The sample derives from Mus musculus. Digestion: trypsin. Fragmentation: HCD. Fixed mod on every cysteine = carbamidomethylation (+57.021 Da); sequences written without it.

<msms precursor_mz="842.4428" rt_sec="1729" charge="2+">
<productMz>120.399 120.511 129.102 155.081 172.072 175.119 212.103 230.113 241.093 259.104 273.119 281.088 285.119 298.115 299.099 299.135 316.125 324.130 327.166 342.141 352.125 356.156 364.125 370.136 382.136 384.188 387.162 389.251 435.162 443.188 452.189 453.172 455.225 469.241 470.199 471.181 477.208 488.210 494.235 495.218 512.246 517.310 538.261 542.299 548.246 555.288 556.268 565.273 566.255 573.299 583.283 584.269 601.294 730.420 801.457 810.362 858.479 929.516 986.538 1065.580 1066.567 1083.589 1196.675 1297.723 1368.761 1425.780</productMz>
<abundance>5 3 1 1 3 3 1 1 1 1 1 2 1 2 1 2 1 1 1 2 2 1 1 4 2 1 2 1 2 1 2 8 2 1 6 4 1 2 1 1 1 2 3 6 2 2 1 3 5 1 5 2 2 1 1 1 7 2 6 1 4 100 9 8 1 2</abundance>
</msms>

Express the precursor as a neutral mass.
Subtract 1.00728 from the m/z and multiply the result by 2: 1682.871 Da.

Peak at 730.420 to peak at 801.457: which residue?
Difference 71.037, in line with alanine (A) (residue mass 71.037).

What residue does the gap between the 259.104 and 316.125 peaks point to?
Peak-to-peak difference 57.021; matches glycine (G), residue mass 57.021.

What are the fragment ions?
175.119: y1 +R; 389.251: y3 +TL; 517.310: y4 +Q; 730.420: y6 +NV; 801.457: y7 +A; 858.479: y8 +G; 929.516: y9 +A; 986.538: y10 +G; 1083.589: y11 +P; 542.299: y11 2+; 1196.675: y12 +L; 1297.723: y13 +T; 1368.761: y14 +A; 1425.780: y15 +G; 172.072: b2 +NG; 259.104: b3 +S; 316.125: b4 +G; 387.162: b5 +A; 488.210: b6 +T; 601.294: b7 +L; 1065.580: y11-H2O; 1066.567: y11-NH3; 241.093: b3-H2O; 298.115: b4-H2O; 299.099: b4-NH3; 370.136: b5-NH3; 470.199: b6-H2O; 471.181: b6-NH3; 583.283: b7-H2O; 584.269: b7-NH3; 573.299: a7; 155.081: int PG; 212.103: int QT-H2O; 230.113: int QT; 273.119: int GSGA

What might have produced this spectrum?
NGSGATLPGAGANVQTLR (99%)

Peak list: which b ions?
b2, b3, b4, b5, b6 and b7.

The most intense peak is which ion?
m/z 1083.589 is labelled y11, which refers to the last 11 residues (PGAGANVQTLR), charge 1+.

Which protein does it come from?
Sulfhydryl oxidase 1 (Qsox1, Q8BND5), residues 133 to 150.

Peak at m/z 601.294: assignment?
m/z 601.294 is b7: the first 7 residues (NGSGATL), charge 1+.